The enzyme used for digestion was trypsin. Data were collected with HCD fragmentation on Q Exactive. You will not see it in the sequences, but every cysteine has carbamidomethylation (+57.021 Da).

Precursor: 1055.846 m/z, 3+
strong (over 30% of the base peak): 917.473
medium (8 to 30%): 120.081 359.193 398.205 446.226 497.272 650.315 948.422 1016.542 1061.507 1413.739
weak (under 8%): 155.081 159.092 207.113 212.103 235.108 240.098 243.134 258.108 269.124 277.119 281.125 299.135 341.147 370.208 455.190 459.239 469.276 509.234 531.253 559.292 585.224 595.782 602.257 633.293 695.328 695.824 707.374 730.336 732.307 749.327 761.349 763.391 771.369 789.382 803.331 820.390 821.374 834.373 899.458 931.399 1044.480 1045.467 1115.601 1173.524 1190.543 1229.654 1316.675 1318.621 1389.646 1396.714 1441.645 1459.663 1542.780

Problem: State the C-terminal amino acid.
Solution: Lysine (K)

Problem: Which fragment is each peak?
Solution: 359.193 y3 | 446.226 y4 | 650.315 y6 | 917.473 y9 | 459.239 y9++ | 1016.542 y10 | 1115.601 y11 | 1229.654 y12 | 1316.675 y13 | 1413.739 y14 | 707.374 y14++ | 1542.780 y15 | 212.103 b2 | 341.147 b3 | 455.190 b4 | 602.257 b5 | 749.327 b6 | 948.422 b8 | 1061.507 b9 | 1190.543 b10 | 1389.646 b12 | 633.293 y6-NH3 | 899.458 y9-H2O | 1396.714 y14-NH3 | 803.331 b7-NH3 | 931.399 b8-NH3 | 1044.480 b9-NH3 | 1173.524 b10-NH3 | 1459.663 b13-NH3 | 155.081 int. PG | 207.113 int. SF-CO | 235.108 int. SF | 240.098 int. EQ-H2O | 243.134 int. IE | 258.108 int. EQ | 277.119 int. FE | 281.125 int. PSN-H2O | 299.135 int. PSN | 398.205 int. PSNV | 497.272 int. PSNVV | 559.292 int. PGIGFS | 120.081 imm F

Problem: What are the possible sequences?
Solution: NPENFFAQIEQASFEPSNVVPGIGFSPDK (0.99)

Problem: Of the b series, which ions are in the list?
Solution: b2, b3, b4, b5, b6, b8, b9, b10 and b12.